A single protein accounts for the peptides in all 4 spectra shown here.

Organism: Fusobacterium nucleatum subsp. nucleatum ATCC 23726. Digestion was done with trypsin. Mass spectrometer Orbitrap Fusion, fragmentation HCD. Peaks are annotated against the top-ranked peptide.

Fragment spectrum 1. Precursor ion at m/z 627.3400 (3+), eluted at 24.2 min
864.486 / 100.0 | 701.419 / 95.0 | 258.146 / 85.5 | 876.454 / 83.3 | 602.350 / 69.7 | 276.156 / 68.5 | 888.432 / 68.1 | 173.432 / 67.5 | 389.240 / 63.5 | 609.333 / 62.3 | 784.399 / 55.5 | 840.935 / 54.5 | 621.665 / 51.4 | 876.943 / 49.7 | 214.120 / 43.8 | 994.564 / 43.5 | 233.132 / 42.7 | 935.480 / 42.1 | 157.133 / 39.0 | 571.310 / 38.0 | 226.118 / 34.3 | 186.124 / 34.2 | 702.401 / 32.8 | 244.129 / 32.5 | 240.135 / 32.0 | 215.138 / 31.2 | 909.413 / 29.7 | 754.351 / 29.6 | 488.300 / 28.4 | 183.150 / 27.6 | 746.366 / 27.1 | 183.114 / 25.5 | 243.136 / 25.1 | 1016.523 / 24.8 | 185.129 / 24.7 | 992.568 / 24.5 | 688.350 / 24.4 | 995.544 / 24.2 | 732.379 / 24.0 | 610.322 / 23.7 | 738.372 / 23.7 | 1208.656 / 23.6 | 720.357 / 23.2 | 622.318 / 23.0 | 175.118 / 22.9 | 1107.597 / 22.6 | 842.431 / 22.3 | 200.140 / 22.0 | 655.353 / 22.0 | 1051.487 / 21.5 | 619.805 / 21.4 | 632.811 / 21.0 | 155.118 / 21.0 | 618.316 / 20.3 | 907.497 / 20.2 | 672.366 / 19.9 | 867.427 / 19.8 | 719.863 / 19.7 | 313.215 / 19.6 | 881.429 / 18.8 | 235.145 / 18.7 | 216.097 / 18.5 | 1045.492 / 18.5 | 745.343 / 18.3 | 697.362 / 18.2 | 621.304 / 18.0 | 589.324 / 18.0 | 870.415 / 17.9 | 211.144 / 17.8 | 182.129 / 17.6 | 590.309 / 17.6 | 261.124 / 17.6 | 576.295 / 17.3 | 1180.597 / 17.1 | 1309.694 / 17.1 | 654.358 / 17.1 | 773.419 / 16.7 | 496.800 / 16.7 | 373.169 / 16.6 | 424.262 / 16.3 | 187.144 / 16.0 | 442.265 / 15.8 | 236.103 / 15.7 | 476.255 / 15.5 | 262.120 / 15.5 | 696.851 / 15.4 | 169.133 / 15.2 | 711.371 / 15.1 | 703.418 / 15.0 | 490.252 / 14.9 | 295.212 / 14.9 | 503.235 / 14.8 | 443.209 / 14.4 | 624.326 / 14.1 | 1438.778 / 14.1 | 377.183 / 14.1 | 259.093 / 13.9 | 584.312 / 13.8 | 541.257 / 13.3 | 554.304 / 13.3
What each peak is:
157.133: int AI-CO
182.129: b2-H2O
183.114: b2-NH3
185.129: int AI
186.124: int VN-CO
200.140: b2
214.120: int VN
215.138: int IE-CO
243.136: int IE
244.129: int DK
258.146: y2-H2O
259.093: int EE
276.156: y2
295.212: b3-H2O
377.183: int YVN
389.240: y3
424.262: b4-H2O
442.265: b4
488.300: y4
496.800: y8++
554.304: y9++
571.310: b5
590.309: b10++
602.350: y5
621.665: precursor-NH3+++
654.358: b6-H2O
655.353: y11++
672.366: b6
688.350: b12-NH3++
696.851: b12++
701.419: y6
711.371: y12-NH3++
719.863: y12++
773.419: b7
784.399: y13++
840.935: y14++
864.486: y7
870.415: b8-H2O
876.454: y15++
888.432: b8
992.568: y8
1016.523: b9
1107.597: y9
1208.656: y10
1309.694: y11
Ranked matches:
#1 KAIEETTDKYVNVLEK: firm

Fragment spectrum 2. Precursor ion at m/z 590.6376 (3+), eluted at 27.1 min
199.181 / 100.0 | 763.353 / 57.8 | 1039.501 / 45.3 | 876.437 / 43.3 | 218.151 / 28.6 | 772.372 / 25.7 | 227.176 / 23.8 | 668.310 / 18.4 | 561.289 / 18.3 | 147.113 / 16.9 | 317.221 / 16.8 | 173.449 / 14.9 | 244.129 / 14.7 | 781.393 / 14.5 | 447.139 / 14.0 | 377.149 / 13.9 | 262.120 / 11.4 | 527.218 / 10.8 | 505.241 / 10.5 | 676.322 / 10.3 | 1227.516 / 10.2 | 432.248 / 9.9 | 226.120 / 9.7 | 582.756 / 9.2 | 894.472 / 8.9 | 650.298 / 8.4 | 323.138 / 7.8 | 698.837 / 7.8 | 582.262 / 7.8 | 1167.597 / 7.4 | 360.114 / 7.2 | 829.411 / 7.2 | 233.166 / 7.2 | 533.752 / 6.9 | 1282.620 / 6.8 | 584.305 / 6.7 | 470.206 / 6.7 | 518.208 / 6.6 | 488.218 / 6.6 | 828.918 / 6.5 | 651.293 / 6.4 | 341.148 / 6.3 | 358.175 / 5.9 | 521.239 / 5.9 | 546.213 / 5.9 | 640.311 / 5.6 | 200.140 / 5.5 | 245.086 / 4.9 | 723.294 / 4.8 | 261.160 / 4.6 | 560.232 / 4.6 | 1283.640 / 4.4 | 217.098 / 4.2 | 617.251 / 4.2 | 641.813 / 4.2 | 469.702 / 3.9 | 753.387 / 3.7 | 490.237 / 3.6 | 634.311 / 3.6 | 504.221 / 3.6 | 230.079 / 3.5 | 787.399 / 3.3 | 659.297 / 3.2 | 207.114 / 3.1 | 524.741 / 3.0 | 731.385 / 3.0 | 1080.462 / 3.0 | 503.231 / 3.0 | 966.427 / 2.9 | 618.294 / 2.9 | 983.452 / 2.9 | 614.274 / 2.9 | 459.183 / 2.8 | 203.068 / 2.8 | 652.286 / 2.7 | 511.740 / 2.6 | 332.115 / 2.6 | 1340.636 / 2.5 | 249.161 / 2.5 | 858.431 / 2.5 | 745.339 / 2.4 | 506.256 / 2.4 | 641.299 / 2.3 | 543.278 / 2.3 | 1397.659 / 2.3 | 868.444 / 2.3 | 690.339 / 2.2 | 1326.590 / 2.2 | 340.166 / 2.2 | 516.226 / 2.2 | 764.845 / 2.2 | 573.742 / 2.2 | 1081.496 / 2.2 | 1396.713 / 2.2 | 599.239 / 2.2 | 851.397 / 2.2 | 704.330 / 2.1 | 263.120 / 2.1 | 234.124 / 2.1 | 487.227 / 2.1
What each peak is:
147.113: y1
199.181: a2
200.140: y2-H2O
203.068: int SD
218.151: y2
227.176: b2
230.079: int ND
233.166: int IF-CO
234.124: int FN-CO
244.129: int DK
261.160: int IF
262.120: int FN
317.221: y3
358.175: int NDK
377.149: int FND
432.248: y4
447.139: int SDED
505.241: int FNDK
511.740: y9-NH3++
521.239: int NDKY
543.278: y5-H2O
561.289: y5
584.305: y10++
641.813: y11++
659.297: y6-NH3
676.322: y6
698.837: y12++
745.339: y7-H2O
763.353: y7
772.372: y13++
828.918: y14++
858.431: y8-H2O
876.437: y8
894.472: b7
1039.501: y9
1167.597: y10
1282.620: y11
Ranked matches:
#1 IIFNDKYISDEDVAK: firm

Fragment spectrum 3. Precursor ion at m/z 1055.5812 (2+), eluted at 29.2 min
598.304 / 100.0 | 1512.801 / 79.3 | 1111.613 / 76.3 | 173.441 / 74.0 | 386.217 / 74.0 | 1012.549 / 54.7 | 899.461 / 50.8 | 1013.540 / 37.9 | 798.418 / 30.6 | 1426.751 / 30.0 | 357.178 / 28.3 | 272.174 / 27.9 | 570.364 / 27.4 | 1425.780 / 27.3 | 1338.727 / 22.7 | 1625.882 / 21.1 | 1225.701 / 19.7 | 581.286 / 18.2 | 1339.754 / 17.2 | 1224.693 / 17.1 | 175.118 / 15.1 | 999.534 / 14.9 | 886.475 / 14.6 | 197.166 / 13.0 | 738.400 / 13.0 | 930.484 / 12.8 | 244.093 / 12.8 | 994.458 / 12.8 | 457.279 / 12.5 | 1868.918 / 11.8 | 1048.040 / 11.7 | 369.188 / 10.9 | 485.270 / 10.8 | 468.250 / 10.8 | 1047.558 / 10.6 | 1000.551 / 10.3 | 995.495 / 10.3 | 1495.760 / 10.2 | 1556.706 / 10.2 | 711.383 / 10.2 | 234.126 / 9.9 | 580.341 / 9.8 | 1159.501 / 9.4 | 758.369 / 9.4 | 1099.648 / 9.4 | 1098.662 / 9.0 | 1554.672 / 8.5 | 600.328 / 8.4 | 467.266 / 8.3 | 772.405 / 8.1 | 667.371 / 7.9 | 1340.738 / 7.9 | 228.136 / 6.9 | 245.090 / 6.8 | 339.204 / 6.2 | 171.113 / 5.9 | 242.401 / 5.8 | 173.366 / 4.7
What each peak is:
175.118: y1
228.136: int LN
244.093: int NE
272.174: y2
339.204: b3-NH3
357.178: int LNE
369.188: y3-NH3
386.217: y3
457.279: a4
467.266: b4-H2O
468.250: b4-NH3
485.270: b4
580.341: b5-H2O
598.304: y5
667.371: b6-H2O
711.383: y6
772.405: b7
798.418: y7
886.475: b8
899.461: y8
999.534: b9
1012.549: y9
1111.613: y10
1224.693: y11
1225.701: y11 M+1
1338.727: y12
1425.780: y13
1495.760: y14-NH3
1512.801: y14
1625.882: y15
Ranked matches:
#1 KLNEISSNIVLTSIPDNPR: firm

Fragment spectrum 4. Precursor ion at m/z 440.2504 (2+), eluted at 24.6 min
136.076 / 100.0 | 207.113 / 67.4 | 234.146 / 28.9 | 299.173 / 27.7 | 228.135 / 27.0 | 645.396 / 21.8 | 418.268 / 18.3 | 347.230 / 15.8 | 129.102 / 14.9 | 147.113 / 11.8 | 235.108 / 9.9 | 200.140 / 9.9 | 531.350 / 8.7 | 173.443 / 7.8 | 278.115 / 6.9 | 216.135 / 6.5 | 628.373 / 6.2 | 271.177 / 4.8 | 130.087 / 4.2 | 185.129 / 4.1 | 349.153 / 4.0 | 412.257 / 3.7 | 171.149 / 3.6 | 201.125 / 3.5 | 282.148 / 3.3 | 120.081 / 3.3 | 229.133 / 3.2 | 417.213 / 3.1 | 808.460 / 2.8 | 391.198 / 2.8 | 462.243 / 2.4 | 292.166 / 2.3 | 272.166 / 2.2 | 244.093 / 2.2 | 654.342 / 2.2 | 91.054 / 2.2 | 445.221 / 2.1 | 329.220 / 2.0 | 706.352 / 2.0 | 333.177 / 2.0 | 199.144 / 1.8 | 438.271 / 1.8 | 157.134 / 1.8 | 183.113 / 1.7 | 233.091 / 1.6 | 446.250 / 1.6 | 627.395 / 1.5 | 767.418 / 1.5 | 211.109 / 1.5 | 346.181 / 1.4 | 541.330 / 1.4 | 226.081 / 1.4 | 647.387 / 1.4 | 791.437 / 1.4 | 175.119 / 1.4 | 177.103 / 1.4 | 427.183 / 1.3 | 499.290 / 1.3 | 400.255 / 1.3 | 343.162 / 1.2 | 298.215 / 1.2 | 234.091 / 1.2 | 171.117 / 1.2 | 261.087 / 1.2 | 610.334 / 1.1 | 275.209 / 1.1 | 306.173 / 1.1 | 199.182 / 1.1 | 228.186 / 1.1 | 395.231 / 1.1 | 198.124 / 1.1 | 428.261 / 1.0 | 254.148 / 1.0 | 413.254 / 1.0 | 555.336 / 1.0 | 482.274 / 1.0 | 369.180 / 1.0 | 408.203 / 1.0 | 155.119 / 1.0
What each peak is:
129.102: y1-H2O
130.087: y1-NH3
136.076: immonium Y
147.113: y1
157.134: int LA-CO
185.129: int LA
200.140: int NL-CO
201.125: y4-NH3++
207.113: a2
216.135: y2-H2O
228.135: int NL
234.146: y2
235.108: b2
278.115: int YN
298.215: int LAL
299.173: int NLA
329.220: y3-H2O
347.230: y3
349.153: b3
391.198: int YNL
400.255: y4-H2O
412.257: int NLAL
418.268: y4
531.350: y5
628.373: y6-NH3
645.396: y6
791.437: y7-NH3
808.460: y7
Ranked matches:
#1 AYNLALSK: good
#2 AYNIALSK: speculative
Mass alone cannot separate the I and L versions.

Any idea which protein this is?
Dihydrofolate synthase/folylpolyglutamate synthase (folC, D5RA58).

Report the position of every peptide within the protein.
IIFNDKYISDEDVAK (87-101), KAIEETTDKYVNVLEK (205-220), KLNEISSNIVLTSIPDNPR (341-359), AYNLALSK (385-392).

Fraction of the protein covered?
Coverage by residue: 58 of 415 (14%).